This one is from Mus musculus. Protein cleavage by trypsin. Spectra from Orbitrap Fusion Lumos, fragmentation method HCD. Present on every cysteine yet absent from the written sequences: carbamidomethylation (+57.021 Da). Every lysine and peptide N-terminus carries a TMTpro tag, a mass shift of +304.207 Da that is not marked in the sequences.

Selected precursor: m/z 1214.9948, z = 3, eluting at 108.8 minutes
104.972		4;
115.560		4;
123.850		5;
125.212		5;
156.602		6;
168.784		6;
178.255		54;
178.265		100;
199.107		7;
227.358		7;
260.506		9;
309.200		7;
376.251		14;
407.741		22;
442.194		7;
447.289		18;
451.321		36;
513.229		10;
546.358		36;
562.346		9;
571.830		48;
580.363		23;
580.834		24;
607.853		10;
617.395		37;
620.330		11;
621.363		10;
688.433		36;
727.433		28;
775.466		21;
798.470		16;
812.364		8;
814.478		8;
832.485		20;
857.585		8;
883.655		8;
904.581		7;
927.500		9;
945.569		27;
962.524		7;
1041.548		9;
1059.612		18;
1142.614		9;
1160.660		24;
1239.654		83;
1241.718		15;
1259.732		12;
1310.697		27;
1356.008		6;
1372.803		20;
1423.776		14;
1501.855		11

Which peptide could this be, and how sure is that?
AAVAASGLNTVLEGDGQFTLLAPTNEAFEK
How sure: very high, 99%
Lower-ranked matches: none close

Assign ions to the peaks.
mz,ion
199.107,PT internal
376.251,b1
442.194,PTNE internal
447.289,b2
451.321,y1
513.229,PTNEA internal
546.358,b3
580.363,y2
617.395,b4
620.330,y8 2+
688.433,b5
727.433,y3
775.466,b6
798.470,y4
814.478,b7-H2O
832.485,b7
945.569,b8
1041.548,y6
1059.612,b9
1160.660,b10
1239.654,y8
1241.718,b11-H2O
1259.732,b11
1310.697,y9
1372.803,b12
1423.776,y10
1501.855,b13